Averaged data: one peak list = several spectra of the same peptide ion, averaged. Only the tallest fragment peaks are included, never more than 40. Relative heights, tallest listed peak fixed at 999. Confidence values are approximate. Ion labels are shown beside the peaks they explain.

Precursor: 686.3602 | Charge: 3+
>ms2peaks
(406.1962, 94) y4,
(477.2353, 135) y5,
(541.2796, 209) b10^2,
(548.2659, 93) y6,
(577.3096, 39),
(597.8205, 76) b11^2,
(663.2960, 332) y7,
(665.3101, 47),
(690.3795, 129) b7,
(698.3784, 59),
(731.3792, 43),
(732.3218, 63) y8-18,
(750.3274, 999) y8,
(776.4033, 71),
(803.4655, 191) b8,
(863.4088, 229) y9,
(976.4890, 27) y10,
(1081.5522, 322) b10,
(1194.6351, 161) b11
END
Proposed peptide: AGIHPTIIYDIISN[Deamidated]AAGSSR - very strong, 99%
Intensity explained: 92%
Residues the ladder does not order: A1-I7, Y9-D10, G17-R20

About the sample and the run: Sampled organism(s): Zea mays. Fragmentation | CID.